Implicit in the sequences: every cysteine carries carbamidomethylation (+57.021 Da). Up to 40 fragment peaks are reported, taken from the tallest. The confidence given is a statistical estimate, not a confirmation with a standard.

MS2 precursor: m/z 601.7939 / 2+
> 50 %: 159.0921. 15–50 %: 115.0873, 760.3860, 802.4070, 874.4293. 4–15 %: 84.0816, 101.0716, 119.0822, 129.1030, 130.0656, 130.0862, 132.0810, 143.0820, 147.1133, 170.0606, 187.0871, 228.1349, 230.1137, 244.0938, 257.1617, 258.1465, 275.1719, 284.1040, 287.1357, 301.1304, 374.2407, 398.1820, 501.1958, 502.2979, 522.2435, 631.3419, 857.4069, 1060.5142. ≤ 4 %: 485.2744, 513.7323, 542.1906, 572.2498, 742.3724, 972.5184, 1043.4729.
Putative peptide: AAWNEEQVQK (very high)
Mods: none; Chemical formula: C52H79N15O18; Theoretical neutral mass: 1201.5728 Da; Precursor mass error: +0.4 ppm; Precursor neutral mass: 1201.573 Da; Stretches of unproven order: none
Interpreted peaks: 159.0921 (imm. W), 874.4293 (y7), 115.0873 (a2), 760.3860 (y6), 631.3419 (y5), 147.1133 (y1), 374.2407 (y3), 275.1719 (y2), 1060.5142 (y8), 143.0820 (b2), 258.1465 (y2-NH3), 502.2979 (y4), 129.1030 (y1-H2O), 84.0816 (imm. K-NH3), 130.0862 (y1-NH3), 501.1958 (int(NEEQ)), 857.4069 (y7-NH3), 257.1617 (y2-H2O), 301.1304 (int(WN)), 101.0716 (imm. Q), 522.2435 (y8-NH3++), 244.0938 (int(NE)), 228.1349 (int(QV)), 742.3724 (y6-H2O), 485.2744 (y4-NH3), 572.2498 (b5), 1043.4729 (y8-NH3)

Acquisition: Taxonomy: Fusarium graminearum. The study characterises heat shock-induced stress granule-like structures in the wheat pathogen Fusarium graminearum, using purification followed by RNA-seq and proteomics. Proteins in the stress granule-enriched fraction were compared with whole-cell lysate under heat shock to find putative stress granule components, such as the mRNA export factor FgYra1. Conditions of this sample: extract: stress granule-enriched fraction. The protease here was trypsin. Analysis was carried out on Q Exactive.